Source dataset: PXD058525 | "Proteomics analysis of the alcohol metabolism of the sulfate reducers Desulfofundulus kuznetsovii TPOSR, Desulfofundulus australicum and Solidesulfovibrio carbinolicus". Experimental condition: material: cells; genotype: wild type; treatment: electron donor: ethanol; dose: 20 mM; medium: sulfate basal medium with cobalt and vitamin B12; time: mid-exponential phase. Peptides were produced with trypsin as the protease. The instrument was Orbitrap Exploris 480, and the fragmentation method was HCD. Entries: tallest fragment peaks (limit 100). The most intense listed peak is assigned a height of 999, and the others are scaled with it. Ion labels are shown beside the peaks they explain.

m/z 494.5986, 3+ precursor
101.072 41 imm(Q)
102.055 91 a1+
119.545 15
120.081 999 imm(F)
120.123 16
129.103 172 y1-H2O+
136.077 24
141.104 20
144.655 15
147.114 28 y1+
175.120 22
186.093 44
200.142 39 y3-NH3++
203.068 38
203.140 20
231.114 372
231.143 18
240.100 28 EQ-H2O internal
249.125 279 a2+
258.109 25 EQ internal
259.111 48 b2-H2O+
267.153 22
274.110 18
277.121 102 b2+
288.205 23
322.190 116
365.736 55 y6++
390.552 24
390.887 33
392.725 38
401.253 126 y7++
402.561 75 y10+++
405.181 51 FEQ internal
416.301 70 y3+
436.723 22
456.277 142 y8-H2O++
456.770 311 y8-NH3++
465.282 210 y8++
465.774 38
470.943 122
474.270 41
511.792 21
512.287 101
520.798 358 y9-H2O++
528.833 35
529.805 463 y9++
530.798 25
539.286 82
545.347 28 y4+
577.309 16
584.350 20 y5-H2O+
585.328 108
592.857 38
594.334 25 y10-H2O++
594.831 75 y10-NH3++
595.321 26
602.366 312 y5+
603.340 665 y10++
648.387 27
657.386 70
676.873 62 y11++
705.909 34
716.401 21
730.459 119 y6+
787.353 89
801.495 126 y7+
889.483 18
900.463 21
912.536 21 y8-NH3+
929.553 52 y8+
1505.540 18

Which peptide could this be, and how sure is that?
EFFEQAKGELRK
Chance of being right: 0.99